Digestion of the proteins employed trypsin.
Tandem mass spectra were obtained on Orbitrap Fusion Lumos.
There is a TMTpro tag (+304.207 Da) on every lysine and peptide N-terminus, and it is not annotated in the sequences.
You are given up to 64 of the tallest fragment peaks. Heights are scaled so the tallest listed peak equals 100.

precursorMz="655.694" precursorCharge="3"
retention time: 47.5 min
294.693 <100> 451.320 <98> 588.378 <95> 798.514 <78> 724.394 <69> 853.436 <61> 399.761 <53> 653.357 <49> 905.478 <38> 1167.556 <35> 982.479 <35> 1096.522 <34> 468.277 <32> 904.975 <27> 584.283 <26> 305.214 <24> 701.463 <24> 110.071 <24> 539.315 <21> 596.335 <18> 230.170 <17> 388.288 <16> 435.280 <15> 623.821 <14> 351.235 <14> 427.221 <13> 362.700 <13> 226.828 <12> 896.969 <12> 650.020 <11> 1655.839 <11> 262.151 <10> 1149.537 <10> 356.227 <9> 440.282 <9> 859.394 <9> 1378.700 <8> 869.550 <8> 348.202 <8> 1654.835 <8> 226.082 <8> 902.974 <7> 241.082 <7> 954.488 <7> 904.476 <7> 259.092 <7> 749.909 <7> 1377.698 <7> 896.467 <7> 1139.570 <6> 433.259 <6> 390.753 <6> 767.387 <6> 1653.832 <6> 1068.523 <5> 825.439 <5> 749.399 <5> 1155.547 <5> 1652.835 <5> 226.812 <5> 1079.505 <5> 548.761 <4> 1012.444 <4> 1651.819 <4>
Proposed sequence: YAGGAEENAPLHK (confidence 99%)
Matched intensity: 75%
Bond coverage: 12 of 12
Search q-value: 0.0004
Observed mass: 1964.060 Da
Explained peaks: 110.07 Imm-H; 241.08 int EE-H2O; 259.09 int EE; 294.69 y2²⁺; 305.21 tag ion; 348.20 int PLH; 351.24 y3²⁺; 399.76 y4²⁺; 435.28 y5²⁺; 440.28 a1; 451.32 y1; 468.28 b1; 539.32 b2; 588.38 y2; 596.34 b3; 650.02 prec-NH3³⁺; 653.36 b4; 701.46 y3; 724.39 b5; 749.40 y12²⁺; 798.51 y4; 825.44 a6; 853.44 b6; 869.55 y5; 954.49 a7; 982.48 b7; 1068.52 a8; 1079.51 b8-NH3; 1096.52 b8; 1139.57 a9; 1167.56 b9; 1377.70 b11; 1378.70 b11 iso1